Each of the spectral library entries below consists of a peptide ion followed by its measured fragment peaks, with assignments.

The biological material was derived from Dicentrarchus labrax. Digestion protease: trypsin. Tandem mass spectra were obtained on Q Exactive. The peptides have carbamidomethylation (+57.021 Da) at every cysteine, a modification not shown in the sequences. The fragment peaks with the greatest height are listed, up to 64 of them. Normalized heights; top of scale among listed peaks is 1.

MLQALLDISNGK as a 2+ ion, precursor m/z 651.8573
```
• 101.071 → 0.530 imm Q
• 102.055 → 0.036
• 104.053 → 0.293 imm M
• 110.072 → 0.336
• 120.081 → 0.251
• 129.102 → 0.216 y1-H2O+
• 130.086 → 0.062 y1-NH3+
• 131.118 → 0.046
• 136.076 → 0.079
• 147.113 → 0.125 y1+
• 155.081 → 0.056
• 169.134 → 0.055
• 172.108 → 0.093 int QA-CO
• 172.116 → 0.284
• 175.119 → 0.051
• 182.092 → 0.048
• 185.128 → 0.078 int AL
• 186.124 → 0.037 y2-H2O+
• 197.128 → 0.077
• 199.180 → 0.087 int LL-CO
• 200.103 → 0.130 int QA
• 201.123 → 0.071 int IS
• 204.134 → 0.137 y2+
• 217.137 → 1.000 a2+
• 227.175 → 0.068 int LL
• 229.118 → 0.052 int LD
• 242.150 → 0.151 int LQ
• 245.132 → 0.271 b2+
• 283.140 → 0.047
• 285.135 → 0.119
• 296.161 → 0.096
• 301.150 → 0.083 y3-NH3+
• 313.187 → 0.228 int LQA
• 316.169 → 0.048
• 318.177 → 0.210 y3+
• 341.183 → 0.052
• 342.202 → 0.118 int LLD
• 370.172 → 0.050
• 373.190 → 0.329 b3+
• 381.250 → 0.036
• 388.182 → 0.112 y4-NH3+
• 405.209 → 0.389 y4+
• 409.244 → 0.044
• 413.239 → 0.075 int ALLD
• 426.270 → 0.043 int LQAL
• 439.210 → 0.039
• 444.227 → 0.169 b4+
• 457.219 → 0.049
• 501.266 → 0.037 y5-NH3+
• 512.287 → 0.048
• 518.293 → 0.342 y5+
• 520.790 → 0.181 y10-H2O++
• 523.286 → 0.063
• 524.268 → 0.064
• 557.311 → 0.056 b5+
• 633.320 → 0.466 y6+
• 729.378 → 0.036 y7-NH3+
• 746.404 → 0.446 y7+
• 775.349 → 0.076
• 859.488 → 0.296 y8+
• 863.465 → 0.036
• 930.525 → 0.373 y9+
• 1041.563 → 0.112 y10-NH3+
• 1058.584 → 0.123 y10+
```
Reliability: 99%

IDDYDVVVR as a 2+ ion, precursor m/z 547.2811
```
• 84.045 → 0.048
• 84.081 → 0.240
• 86.097 → 1.000 imm L/I
• 92.485 → 0.027
• 104.053 → 0.033
• 110.071 → 0.060
• 120.081 → 0.054
• 129.102 → 0.271
• 130.086 → 0.312
• 136.076 → 0.068 imm Y
• 145.097 → 0.029
• 147.113 → 0.369
• 157.108 → 0.034 y1-H2O+
• 159.092 → 0.037
• 159.113 → 0.036
• 173.092 → 0.042
• 173.128 → 0.047
• 175.119 → 0.110 y1+
• 183.113 → 0.071
• 201.123 → 0.123 a2+
• 203.121 → 0.035
• 218.149 → 0.023
• 227.102 → 0.050
• 229.118 → 0.086 b2+
• 245.129 → 0.020
• 246.181 → 0.048
• 251.102 → 0.040
• 257.160 → 0.030 y2-NH3+
• 272.160 → 0.020
• 274.187 → 0.021 y2+
• 284.123 → 0.053
• 287.150 → 0.021
• 303.202 → 0.118
• 331.194 → 0.023
• 344.145 → 0.055 b3+
• 373.255 → 0.053 y3+
• 394.124 → 0.021 int DDY
• 395.715 → 0.031
• 417.260 → 0.037
• 472.323 → 0.152 y4+
• 509.149 → 0.024 int DDYD
• 519.313 → 0.027
• 520.317 → 0.035
• 529.297 → 0.051
• 536.333 → 0.062
• 538.300 → 0.021
• 544.284 → 0.021
• 564.328 → 0.186
• 587.351 → 0.126 y5+
• 632.396 → 0.021
• 633.396 → 0.039
• 634.402 → 0.051
• 730.360 → 0.022
• 733.471 → 0.042
• 750.412 → 0.090 y6+
• 762.424 → 0.036
• 790.421 → 0.070
• 804.504 → 0.029
• 819.448 → 0.029
• 847.445 → 0.191
• 865.438 → 0.147 y7+
• 918.517 → 0.088
• 946.513 → 0.038
• 980.464 → 0.091 y8+
```
Reliability: 99%

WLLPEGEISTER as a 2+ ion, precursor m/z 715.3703
```
• 101.071 → 0.039
• 102.055 → 0.043 imm E
• 110.072 → 0.052
• 120.081 → 0.137
• 129.102 → 0.183
• 130.065 → 0.094
• 130.086 → 0.039
• 132.081 → 0.033
• 136.076 → 0.178
• 147.113 → 0.078
• 159.092 → 0.122 imm W
• 170.060 → 0.024
• 171.113 → 0.047
• 173.128 → 0.021 int IS-CO
• 175.119 → 0.114 y1+
• 183.149 → 0.042 int LP-CO
• 185.165 → 0.055
• 187.087 → 0.055
• 187.144 → 0.023
• 190.053 → 0.035
• 197.129 → 0.032
• 198.128 → 0.041
• 199.108 → 0.116 int PE-CO
• 199.180 → 0.021
• 200.144 → 0.094
• 201.123 → 0.061 int IS
• 211.144 → 0.042 int LP
• 213.160 → 0.042
• 215.139 → 0.042 int EI-CO
• 227.103 → 0.096 int PE
• 227.154 → 0.048
• 229.118 → 0.034
• 241.081 → 0.025
• 243.134 → 0.028 int EI
• 244.165 → 0.021
• 255.149 → 0.223
• 258.144 → 0.022
• 272.176 → 0.901 a2+
• 283.144 → 0.058
• 284.123 → 0.021 int PEG
• 300.171 → 0.700 b2+
• 346.176 → 0.031
• 360.192 → 0.022
• 368.231 → 0.023
• 413.166 → 0.029 int PEGE
• 413.255 → 0.096 b3+
• 492.241 → 0.057 y4+
• 509.246 → 0.209 y9++
• 526.250 → 0.031 int PEGEI
• 565.788 → 0.043 y10++
• 605.326 → 0.124 y5+
• 734.364 → 0.032 y6+
• 748.858 → 0.047
• 770.396 → 0.025
• 774.363 → 0.025 y7-NH3+
• 791.389 → 0.278 y7+
• 902.418 → 0.022 y8-H2O+
• 911.561 → 0.065
• 920.431 → 0.135 y8+
• 999.467 → 0.024 y9-H2O+
• 1000.463 → 0.048 y9-NH3+
• 1017.484 → 1.000 y9+
• 1130.567 → 0.202 y10+
• 1243.651 → 0.026 y11+
```
Reliability: 99%

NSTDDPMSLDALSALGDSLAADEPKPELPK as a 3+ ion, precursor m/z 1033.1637
```
• 226.155 → 0.368 y2-H2O+
• 227.102 → 0.134 int EP
• 229.100 → 0.235 int PM
• 244.165 → 0.804 y2+
• 254.149 → 0.126
• 285.119 → 0.133 b3-H2O+
• 286.103 → 0.113 b3-NH3+
• 298.121 → 0.127 int PMS-H2O
• 300.155 → 0.146 int LDA
• 314.098 → 0.142 int TDD-H2O
• 316.132 → 0.139 int PMS
• 316.150 → 0.130 int SLD
• 332.108 → 0.271 int TDD
• 340.187 → 0.127 int PEL
• 357.248 → 0.237 y3+
• 369.175 → 0.163
• 387.187 → 0.132 int SLDA
• 401.129 → 0.112 b4-NH3+
• 418.156 → 0.153 b4+
• 419.138 → 0.146 int STDD
• 440.214 → 0.117
• 444.208 → 0.136
• 482.260 → 0.126
• 497.163 → 0.139
• 498.144 → 0.134
• 515.171 → 0.171 b5-H2O+
• 516.154 → 0.131 b5-NH3+
• 526.232 → 0.155
• 533.184 → 0.400 b5+
• 544.242 → 0.353 int PMSLD
• 565.333 → 0.408 y5-H2O+
• 583.344 → 0.865 y5+
• 615.277 → 0.133 int PMSLDA
• 668.336 → 0.268
• 728.359 → 0.139
• 761.275 → 0.129 b7+
• 783.903 → 0.112 y15++
• 808.490 → 1.000 y7+
• 840.443 → 0.115 y16++
• 840.949 → 0.142 y16++ iso1
• 919.481 → 0.154 y18++
• 919.980 → 0.245 y18++ iso1
• 937.533 → 0.406 y8+
• 951.484 → 0.116
• 1011.540 → 0.121 y20++
• 1052.561 → 0.407 y9+
• 1069.051 → 0.203 y21++
• 1092.559 → 0.186
• 1123.597 → 0.723 y10+
• 1169.113 → 0.175 y23++
• 1171.564 → 0.111
• 1194.635 → 0.646 y11+
• 1234.628 → 0.122 y24++
• 1283.158 → 0.313 y25++
• 1307.719 → 0.193 y12+
• 1308.718 → 0.196 y12+ iso1
• 1323.641 → 0.120
• 1394.756 → 0.415 y13+
• 1509.780 → 0.139 y14+
• 1566.798 → 0.906 y15+
• 1679.884 → 0.267 y16+
• 1680.885 → 0.338 y16+ iso1
• 1750.921 → 0.195 y17+
• 1837.949 → 0.362 y18+
```
Reliability: 99%